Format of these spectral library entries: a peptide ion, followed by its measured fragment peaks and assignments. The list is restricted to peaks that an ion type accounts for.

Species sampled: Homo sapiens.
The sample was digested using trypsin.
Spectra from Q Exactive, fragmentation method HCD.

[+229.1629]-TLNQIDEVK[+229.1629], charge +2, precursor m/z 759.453
215.11|6 = NQ-CO internal
230.17|100 = cleaved tag
243.11|7 = NQ internal
303.22|18 = a1
331.22|49 = b1
356.19|7 = LNQ internal
376.28|56 = y1
416.31|12 = a2
444.30|29 = b2
475.35|32 = y2
530.35|8 = a3
558.35|36 = b3
586.38|10 = y3-H2O
604.39|54 = y3
658.41|14 = a4
686.40|51 = b4
719.42|38 = y4
750.45|13 = p-H2O 2+
750.94|23 = p-NH3 2+
771.49|8 = a5
799.49|20 = b5
832.50|23 = y5
897.49|8 = b6-NH3
914.52|55 = b6
943.53|6 = y6-NH3
960.56|8 = y6
1015.57|8 = a7
1026.53|5 = b7-NH3
1043.56|41 = b7
1074.60|17 = y7
1114.63|5 = a8
1142.63|17 = b8
1187.69|13 = y8
Probability: 0.99

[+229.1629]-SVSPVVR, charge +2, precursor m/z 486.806
112.09|4 = immonium R-NH3
158.09|16 = y1-NH3
169.13|7 = PV-CO internal
175.12|100 = y1
185.09|3 = SP internal
197.13|10 = PV internal
230.17|37 = cleaved tag
257.16|25 = y2-NH3
274.19|6 = y2
284.16|8 = VSP internal
289.21|7 = a1
296.20|5 = PVV internal
317.20|20 = b1
383.23|5 = VSPV internal
388.28|8 = a2
416.27|23 = b2
453.28|18 = y4-NH3
470.31|15 = y4
475.31|6 = a3
477.80|7 = p-H2O 2+
503.30|88 = b3
540.31|5 = y5-NH3
557.34|15 = y5
582.35|3 = b4-H2O
600.36|5 = b4
656.41|18 = y6
671.43|35 = a5
699.42|72 = b5
770.50|6 = a6
798.49|11 = b6
Probability: 0.99

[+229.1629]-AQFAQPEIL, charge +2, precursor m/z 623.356
101.07|7 = immonium Q
120.08|19 = immonium F
132.10|5 = y1
230.17|24 = cleaved tag
245.19|11 = y2
301.21|12 = b1
340.19|11 = PEI internal
401.27|5 = a2
429.27|40 = b2
471.28|5 = y4
548.34|15 = a3
576.34|67 = b3
619.38|13 = a4
647.37|78 = b4
747.44|27 = a5
775.43|100 = b5
973.53|9 = a7
1001.53|17 = b7
Probability: 0.99